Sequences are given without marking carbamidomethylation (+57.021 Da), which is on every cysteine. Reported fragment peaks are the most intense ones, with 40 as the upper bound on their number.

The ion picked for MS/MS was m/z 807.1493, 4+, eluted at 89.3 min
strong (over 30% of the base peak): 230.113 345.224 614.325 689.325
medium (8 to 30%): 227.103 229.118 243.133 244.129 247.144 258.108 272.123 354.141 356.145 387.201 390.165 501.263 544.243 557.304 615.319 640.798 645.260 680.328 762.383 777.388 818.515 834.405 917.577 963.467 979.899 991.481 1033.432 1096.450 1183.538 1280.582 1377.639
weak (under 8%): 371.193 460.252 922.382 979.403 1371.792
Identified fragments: y3 +LGR (345.224) | y4 +D (460.252) | y5 +P (557.304) | y6 +G (614.325) | y7 +Y (777.388) | y8 +G (834.405) | y11 +GYE (1183.538) | y12 +P (1280.582) | y12²⁺ (640.798) | y13 +P (1377.639) | y13²⁺ (689.325) | b2 +VF (247.144) | b7-NH3 (762.383) | b9-H2O (991.481) | internal DL (229.118) | internal EQ-CO (230.113) | internal LE (243.133) | internal EQ (258.108) | internal VDG (272.123) | internal IEQ (371.193) | internal PPGYE (544.243)
Peptide candidates:
1. VFANSFLETIEQVDGVVPPGYEGYGPDLGR, 90%
Modified residues: none | Bond coverage: 10 of 29 | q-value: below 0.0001 | Species: Phaeodactylum tricornutum

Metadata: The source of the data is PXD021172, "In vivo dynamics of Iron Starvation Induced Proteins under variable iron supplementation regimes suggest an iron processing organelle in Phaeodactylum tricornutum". Sample source (organism): Phaeodactylum tricornutum. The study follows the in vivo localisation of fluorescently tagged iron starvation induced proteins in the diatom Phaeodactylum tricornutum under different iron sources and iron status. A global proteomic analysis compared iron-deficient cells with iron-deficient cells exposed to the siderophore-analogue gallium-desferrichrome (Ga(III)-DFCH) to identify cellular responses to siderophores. Sample details: material: cells. Proteins were digested with trypsin. Spectrometer: Q Exactive Plus.